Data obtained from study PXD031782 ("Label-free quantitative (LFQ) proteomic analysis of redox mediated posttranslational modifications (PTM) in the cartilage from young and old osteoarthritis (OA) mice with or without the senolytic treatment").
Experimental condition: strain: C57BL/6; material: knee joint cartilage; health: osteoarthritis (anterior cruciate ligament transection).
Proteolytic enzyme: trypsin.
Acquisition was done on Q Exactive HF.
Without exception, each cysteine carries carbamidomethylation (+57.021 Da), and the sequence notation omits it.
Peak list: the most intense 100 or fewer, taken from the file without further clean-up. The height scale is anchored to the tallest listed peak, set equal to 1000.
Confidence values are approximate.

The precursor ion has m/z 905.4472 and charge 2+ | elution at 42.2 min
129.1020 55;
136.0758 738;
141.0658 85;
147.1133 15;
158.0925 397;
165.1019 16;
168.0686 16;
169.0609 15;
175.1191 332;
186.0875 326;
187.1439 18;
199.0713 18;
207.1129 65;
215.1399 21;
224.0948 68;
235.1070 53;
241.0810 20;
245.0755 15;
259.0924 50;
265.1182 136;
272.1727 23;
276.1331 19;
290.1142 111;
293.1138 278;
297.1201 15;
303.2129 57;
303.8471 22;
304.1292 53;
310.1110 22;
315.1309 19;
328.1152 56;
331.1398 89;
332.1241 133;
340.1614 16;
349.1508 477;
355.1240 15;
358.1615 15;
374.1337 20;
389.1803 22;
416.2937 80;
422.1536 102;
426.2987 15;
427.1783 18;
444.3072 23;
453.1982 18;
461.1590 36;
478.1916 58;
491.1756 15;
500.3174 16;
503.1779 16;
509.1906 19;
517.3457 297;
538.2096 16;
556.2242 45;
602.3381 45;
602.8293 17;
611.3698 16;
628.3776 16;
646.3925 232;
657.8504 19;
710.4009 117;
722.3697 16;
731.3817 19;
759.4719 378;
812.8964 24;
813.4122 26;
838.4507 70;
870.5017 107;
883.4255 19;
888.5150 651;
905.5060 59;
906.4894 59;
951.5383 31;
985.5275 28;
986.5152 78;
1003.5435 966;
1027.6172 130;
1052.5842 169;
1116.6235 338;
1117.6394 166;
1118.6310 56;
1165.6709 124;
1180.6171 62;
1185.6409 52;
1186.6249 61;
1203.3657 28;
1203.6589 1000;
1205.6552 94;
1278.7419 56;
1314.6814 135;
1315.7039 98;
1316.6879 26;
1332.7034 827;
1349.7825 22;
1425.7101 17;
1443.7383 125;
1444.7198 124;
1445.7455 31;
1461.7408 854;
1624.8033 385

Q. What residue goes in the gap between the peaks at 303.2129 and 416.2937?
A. The distance between the peaks is 113.0808, which fits the residue mass of leucine or isoleucine (L/I), 113.0841.

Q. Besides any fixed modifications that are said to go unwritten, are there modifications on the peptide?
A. Yes. Present: deamidation on Q9.

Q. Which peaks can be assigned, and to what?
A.
175.1191 y1
303.2129 y2
416.2937 y3
517.3457 y4
646.3925 y5
759.4719 y6
888.5150 y7
1003.5435 y8
1116.6235 y9
1203.6589 y10
602.3381 y10++
1332.7034 y11
1461.7408 y12
731.3817 y12++
1624.8033 y13
812.8964 y13++
186.0875 b2
349.1508 b3
478.1916 b4
500.3174 y4-NH3
628.3776 y5-H2O
870.5017 y7-H2O
985.5275 y8-H2O
986.5152 y8-NH3
1185.6409 y10-H2O
1186.6249 y10-NH3
1314.6814 y11-H2O
657.8504 y11-H2O++
1443.7383 y12-H2O
1444.7198 y12-NH3
722.3697 y12-H2O++
169.0609 b2-NH3
331.1398 b3-H2O
332.1241 b3-NH3
158.0925 a2
187.1439 int. TL-CO
207.1129 int. AY-CO
215.1399 int. TL
235.1070 int. AY
241.0810 int. EE-H2O
245.0755 int. DQ(deam)
259.0924 int. EE
265.1182 int. YE-CO
293.1138 int. YE
358.1615 int. LDQ(deam)
422.1536 int. YEE
509.1906 int. YEES
136.0758 imm Y

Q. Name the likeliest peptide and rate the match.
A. NAYEESLDQ(deam)LETLKR 99%

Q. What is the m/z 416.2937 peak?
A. Ion: y3. m/z: 416.2937. Corresponds to the last 3 residues (LKR), charge 1+.

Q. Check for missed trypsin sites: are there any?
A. 1 altogether: after K14.

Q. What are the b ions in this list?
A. b2, b3 and b4.